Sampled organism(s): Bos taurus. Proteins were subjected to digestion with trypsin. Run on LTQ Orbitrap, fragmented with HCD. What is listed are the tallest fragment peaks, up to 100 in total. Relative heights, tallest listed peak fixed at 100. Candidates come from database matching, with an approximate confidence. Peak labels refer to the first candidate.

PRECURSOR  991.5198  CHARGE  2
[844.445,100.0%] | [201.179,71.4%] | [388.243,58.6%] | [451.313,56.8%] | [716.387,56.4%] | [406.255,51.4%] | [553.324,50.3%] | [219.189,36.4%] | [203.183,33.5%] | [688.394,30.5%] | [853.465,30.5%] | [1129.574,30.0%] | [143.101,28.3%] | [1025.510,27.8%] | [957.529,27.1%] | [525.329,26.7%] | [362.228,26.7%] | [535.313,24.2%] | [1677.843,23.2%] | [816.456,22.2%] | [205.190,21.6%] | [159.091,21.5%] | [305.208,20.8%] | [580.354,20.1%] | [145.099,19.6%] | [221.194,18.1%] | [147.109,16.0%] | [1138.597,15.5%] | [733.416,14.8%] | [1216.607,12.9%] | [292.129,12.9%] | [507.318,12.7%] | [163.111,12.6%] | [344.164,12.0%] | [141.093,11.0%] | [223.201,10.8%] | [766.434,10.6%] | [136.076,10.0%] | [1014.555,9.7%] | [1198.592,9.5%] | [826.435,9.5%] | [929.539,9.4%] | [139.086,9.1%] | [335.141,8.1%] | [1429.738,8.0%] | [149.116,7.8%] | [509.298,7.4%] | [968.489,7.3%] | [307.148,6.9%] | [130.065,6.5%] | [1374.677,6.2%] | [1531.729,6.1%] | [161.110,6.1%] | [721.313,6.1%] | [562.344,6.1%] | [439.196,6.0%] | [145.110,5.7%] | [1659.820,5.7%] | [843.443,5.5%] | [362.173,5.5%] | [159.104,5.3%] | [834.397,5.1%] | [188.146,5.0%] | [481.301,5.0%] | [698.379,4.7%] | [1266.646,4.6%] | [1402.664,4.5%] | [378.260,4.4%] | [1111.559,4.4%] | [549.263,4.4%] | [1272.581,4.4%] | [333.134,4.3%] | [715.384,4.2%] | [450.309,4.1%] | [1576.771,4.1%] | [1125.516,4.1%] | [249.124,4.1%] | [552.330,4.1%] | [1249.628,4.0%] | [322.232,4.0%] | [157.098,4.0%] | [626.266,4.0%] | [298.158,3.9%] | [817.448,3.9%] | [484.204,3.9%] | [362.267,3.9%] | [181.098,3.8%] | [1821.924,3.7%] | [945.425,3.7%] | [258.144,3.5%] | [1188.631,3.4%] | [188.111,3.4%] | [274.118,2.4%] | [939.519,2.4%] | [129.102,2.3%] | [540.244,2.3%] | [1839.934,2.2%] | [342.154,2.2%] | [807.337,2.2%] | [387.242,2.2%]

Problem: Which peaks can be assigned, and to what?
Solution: 136.076 -> imm Y, 159.091 -> imm W, 274.118 -> internal-SW, 292.129 -> internal-YQ, 305.208 -> intact tag, 378.260 -> a1, 406.255 -> b1, 439.196 -> internal-FYQ, 451.313 -> y1, 525.329 -> a2, 535.313 -> b2-H2O, 553.324 -> b2, 562.344 -> y2-H2O, 580.354 -> y2, 688.394 -> a3, 698.379 -> b3-H2O, 716.387 -> b3, 766.434 -> y3, 826.435 -> b4-H2O, 844.445 -> b4, 853.465 -> y4, 939.519 -> b5-H2O, 957.529 -> b5, 968.489 -> y5, 1014.555 -> b6, 1025.510 -> y6, 1111.559 -> b7-H2O, 1129.574 -> b7, 1138.597 -> y7, 1198.592 -> b8-H2O, 1216.607 -> b8, 1249.628 -> y8-NH3, 1266.646 -> y8, 1402.664 -> b9, 1531.729 -> b10, 1576.771 -> y10

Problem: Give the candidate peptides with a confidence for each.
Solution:
  [iTRAQ8plex]-TFYQIGDSWEK[iTRAQ8plex], probability 99%

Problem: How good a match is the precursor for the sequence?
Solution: Error -7.9 ppm vs. calculated m/z 991.5276.